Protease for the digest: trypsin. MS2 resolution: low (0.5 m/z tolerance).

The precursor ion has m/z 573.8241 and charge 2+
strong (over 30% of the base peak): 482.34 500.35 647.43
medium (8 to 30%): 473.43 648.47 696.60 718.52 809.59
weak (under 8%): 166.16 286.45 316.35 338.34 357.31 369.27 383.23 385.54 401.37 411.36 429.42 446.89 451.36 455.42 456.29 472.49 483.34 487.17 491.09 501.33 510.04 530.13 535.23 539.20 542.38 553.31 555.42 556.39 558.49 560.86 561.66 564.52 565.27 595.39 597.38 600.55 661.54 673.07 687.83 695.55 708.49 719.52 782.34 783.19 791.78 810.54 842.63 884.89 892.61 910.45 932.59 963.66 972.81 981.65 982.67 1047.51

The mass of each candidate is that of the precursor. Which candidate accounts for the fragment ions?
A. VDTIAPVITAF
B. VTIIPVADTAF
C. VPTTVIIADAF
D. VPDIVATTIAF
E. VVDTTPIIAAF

A, peptide VDTIAPVITAF. Ion types: b and y; matched: 15 for A, 6 for B, 4 for C, 7 for D and 4 for E.

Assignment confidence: 99%
Peak assignments: y1 = 166.16, b3 = 316.35, y3 = 338.34, a4 = 401.37, b4-H2O = 411.36, b4 = 429.42, y4 = 451.36, b5-H2O = 482.34, b5-H2O 13C = 483.34, b5 = 500.35, b5 13C = 501.33, b6 = 597.38, y6 = 647.43, y6 13C = 648.47, b7 = 696.60, y7 = 718.52, y7 13C = 719.52, b8 = 809.59, b8 13C = 810.54, b9-H2O = 892.61, b10-H2O = 963.66, b10 = 981.65, b10 13C = 982.67